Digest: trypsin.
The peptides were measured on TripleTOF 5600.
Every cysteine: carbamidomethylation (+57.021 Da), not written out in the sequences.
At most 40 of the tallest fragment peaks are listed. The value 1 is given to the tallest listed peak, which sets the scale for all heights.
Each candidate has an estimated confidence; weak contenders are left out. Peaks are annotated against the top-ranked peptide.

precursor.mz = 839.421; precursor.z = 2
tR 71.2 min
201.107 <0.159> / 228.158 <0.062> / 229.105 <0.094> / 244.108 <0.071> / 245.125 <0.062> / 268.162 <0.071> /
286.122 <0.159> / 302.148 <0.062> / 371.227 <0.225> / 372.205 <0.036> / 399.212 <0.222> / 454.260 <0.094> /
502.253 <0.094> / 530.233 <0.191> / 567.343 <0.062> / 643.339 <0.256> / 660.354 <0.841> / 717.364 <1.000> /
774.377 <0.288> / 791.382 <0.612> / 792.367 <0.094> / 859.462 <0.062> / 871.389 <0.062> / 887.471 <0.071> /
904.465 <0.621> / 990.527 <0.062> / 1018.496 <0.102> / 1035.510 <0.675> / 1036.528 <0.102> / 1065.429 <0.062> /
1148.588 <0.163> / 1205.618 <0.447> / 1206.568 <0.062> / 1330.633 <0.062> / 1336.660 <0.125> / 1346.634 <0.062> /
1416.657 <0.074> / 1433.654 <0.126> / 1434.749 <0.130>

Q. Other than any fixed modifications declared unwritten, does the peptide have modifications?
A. No reportable modification.

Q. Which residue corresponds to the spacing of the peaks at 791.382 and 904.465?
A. Gap 113.083: leucine or isoleucine (L/I), residue mass 113.084.

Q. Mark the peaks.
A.
660.354  y6+
791.382  y7+
904.465  y8+
1035.510  y9+
1148.588  y10+
1205.618  y11+
1336.660  y12+
717.364  y13++
643.339  b6+
774.377  b7+
887.471  b8+
1018.496  b9+
245.125  y2-NH3+
859.462  a8+
286.122  internal PMG

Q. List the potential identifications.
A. MLPMGLMIMPGMISR, 99%

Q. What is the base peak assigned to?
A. The peak at m/z 717.364 is the ion y13++, which here means the last 13 residues (PMGLMIMPGMISR), charge 2+.